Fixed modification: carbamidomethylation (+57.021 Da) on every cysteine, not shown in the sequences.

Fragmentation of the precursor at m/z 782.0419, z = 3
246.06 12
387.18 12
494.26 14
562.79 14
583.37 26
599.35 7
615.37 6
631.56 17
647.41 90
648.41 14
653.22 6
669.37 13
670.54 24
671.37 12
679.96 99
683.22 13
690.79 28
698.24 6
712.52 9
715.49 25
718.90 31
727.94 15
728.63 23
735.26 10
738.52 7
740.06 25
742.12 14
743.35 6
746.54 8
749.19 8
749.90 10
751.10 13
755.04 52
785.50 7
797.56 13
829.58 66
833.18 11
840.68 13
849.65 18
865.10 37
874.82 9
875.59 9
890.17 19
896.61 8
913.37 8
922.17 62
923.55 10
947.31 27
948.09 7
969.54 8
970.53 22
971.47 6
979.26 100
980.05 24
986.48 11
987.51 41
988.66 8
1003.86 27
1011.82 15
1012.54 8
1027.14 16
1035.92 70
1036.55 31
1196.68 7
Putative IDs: {"CLLNN[Deamidated]ADLAPHHPKDPVEM[Oxidation]R": "55%", "CLLN[Deamidated]NADLAPHHPKDPVEM[Oxidation]R": "40%"}
The doubt is over which residue is modified.
Precursor neutral mass: 2343.104 Da
Peak annotations (best match): 246.06 a2, 387.18 b3, 562.79 y9^2, 615.37 y16^3, 631.56 y10^2, 647.41 y5, 648.41 y5+i, 679.96 y11^2, 715.49 y12^2, 718.90 b13-H2O^2, 727.94 b13^2, 785.50 b7-NH3, 829.58 y14^2, 849.65 b15^2, 865.10 y15^2, 922.17 y16^2, 969.54 y8-H2O or b9-NH3, 970.53 y8-NH3 or y17-H2O^2, 979.26 y17^2, 986.48 b9, 987.51 y8, 988.66 y8+i, 1027.14 y18-H2O^2, 1035.92 y18^2

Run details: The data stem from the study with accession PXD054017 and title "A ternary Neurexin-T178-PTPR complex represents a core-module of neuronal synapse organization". The study's record names Mus musculus and Rattus norvegicus. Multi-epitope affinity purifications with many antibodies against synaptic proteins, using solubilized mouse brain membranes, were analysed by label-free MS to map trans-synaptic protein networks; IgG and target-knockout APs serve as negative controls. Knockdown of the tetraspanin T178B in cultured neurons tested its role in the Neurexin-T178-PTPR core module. Sample details: material: brain membrane fraction; treatment: affinity purification with anti-PTPRS; method: Orbitrap Elite, CID top10. The protein sample was treated with trypsin for digestion. Precursor fragmentation: CID. Low-resolution MS/MS; allow 0.5 m/z on fragment masses.